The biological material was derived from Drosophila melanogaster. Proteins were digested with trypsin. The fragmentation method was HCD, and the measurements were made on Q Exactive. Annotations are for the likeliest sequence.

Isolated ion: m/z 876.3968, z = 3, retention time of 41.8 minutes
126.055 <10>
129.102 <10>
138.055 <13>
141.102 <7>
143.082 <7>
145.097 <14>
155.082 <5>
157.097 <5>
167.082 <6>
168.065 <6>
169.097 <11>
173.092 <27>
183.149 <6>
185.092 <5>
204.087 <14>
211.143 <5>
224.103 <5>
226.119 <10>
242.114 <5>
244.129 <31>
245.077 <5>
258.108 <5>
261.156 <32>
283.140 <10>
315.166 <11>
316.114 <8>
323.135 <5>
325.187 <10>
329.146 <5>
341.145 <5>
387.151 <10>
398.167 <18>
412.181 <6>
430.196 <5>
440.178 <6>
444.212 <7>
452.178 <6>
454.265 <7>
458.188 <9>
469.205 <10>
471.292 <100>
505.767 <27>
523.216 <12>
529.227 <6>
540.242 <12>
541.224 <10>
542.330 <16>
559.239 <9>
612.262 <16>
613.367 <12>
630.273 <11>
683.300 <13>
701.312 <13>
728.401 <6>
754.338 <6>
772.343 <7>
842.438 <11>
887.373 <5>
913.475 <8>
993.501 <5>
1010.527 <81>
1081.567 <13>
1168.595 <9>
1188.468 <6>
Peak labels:
261.156 y2
471.292 y4
542.330 y5
613.367 y6
728.401 y7
842.438 y8
913.475 y9
1010.527 y10
505.767 y10(2+)
1081.567 y11
1168.595 y12
173.092 b2
244.129 b3
315.166 b4
444.212 b5
559.239 b6
630.273 b7
701.312 b8
772.343 b9
887.373 b10
1188.468 b13
129.102 y1-18
454.265 y4-17
993.501 y10-17
155.082 b2-18
226.119 b3-18
541.224 b6-18
612.262 b7-18
683.300 b8-18
754.338 b9-18
145.097 a2
141.102 internal-AP-28
143.082 internal-AA
157.097 internal-PS-28
167.082 internal-PS-18
169.097 internal-AP
183.149 internal-PI-28
185.092 internal-PS
211.143 internal-PI
224.103 internal-GPS-18
242.114 internal-GPS
245.077 internal-ED
258.108 internal-DAA
283.140 internal-PAN
316.114 internal-AED
325.187 internal-PIN
329.146 internal-DAAA
387.151 internal-AAED
398.167 internal-PAND
430.196 internal-PSSSA
469.205 internal-PANDA
540.242 internal-PANDAA
Candidate peptides:
  TAAAEDAAADEDGPSSSAPANDAAPINK (99%)
Modified residues: none
Error: +2.1 ppm
Bonds covered: 20 of 27
Order not shown by the fragments: T1-A2, E11-G13, P14-S16, P25-I26, N27-K28